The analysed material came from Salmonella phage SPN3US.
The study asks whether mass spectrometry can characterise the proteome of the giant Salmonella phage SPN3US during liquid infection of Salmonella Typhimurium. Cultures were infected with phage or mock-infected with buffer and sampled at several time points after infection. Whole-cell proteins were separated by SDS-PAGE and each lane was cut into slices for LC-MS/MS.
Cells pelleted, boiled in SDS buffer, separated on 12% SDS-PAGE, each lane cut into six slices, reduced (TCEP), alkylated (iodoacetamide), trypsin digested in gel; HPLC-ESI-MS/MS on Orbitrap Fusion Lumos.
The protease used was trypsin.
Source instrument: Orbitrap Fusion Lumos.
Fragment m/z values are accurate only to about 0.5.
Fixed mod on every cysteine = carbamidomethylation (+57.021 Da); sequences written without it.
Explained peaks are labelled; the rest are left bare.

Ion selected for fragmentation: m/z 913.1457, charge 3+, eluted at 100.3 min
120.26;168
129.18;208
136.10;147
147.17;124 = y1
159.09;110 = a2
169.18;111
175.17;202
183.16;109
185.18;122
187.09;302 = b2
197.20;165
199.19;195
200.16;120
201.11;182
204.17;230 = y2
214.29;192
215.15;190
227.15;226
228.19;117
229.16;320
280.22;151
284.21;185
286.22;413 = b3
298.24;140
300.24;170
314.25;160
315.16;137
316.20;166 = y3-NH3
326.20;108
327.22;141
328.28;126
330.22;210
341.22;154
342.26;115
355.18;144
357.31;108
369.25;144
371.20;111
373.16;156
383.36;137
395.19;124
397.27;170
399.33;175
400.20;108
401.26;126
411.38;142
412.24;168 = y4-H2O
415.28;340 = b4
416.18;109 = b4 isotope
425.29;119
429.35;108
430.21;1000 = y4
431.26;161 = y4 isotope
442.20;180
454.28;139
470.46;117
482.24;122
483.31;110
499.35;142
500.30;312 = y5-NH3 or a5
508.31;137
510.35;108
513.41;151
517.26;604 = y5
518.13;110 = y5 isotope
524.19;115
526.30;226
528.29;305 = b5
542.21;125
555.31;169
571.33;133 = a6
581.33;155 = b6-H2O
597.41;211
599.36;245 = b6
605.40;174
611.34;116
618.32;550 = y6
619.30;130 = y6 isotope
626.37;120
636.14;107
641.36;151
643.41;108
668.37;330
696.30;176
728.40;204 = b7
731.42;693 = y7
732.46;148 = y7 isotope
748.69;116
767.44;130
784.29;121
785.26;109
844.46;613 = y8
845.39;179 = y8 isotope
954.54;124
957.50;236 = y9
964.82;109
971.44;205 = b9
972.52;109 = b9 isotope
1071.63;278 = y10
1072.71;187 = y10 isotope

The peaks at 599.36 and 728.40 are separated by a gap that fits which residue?
Observed difference: 129.04. Matching residue: glutamate (E). Residue mass: 129.04.

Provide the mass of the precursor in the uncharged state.
Subtract 1.00728 from the m/z and multiply the result by 3: 2736.415 Da.

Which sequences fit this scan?
GEVELAENEPVTIDAVNLIITSPEGK
Reliability: 0.99

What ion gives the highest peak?
The ion y4 gives the peak at m/z 430.21; it corresponds to the last 4 residues (PEGK), charge 1+.

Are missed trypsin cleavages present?
The peptide contains none.

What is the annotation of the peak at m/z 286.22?
The peak at m/z 286.22 is b3: the first 3 residues (GEV), charge 1+.